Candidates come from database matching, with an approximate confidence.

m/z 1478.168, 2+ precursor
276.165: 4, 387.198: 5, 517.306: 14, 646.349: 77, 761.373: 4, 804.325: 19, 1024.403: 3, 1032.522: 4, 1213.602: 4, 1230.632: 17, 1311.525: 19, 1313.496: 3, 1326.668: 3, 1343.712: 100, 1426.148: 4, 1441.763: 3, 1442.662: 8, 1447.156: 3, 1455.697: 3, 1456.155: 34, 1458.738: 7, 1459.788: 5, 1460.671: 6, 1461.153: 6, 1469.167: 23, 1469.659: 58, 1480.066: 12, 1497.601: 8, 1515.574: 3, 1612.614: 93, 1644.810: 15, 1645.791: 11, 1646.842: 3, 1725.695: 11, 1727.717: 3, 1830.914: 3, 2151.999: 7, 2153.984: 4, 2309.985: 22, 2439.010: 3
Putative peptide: TRENC[Propionamide]EGYTGEGEDLPTGTLDEQITR
P(correct): 35%
Measured neutral mass: 2954.321 Da
Fragment ions:
276.165 y2
517.306 y4
646.349 y5
761.373 y6
1032.522 y9
1230.632 y11
1343.712 y12
1458.738 y13
1644.810 y15
2151.999 y20
387.198 b3
804.325 b6
1024.403 b8
1311.525 b11
1497.601 b13
1612.614 b14
1725.695 b15
2309.985 b21
2439.010 b22
1213.602 y11-NH3
1326.668 y12-NH3
1469.167 precursor-H2O^2
1469.659 precursor-NH3^2

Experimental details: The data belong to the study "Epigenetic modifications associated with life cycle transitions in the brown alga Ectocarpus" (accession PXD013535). The sample originates from Ectocarpus siliculosus. Recorded for this sample: strain: Ec32; material: histones from isolated nuclei; extract: acid-extracted histones, SDS-PAGE gel band, protease digest. Protease used: trypsin. The mass spectrometer used was Q Exactive HF-X, with HCD as the fragmentation method.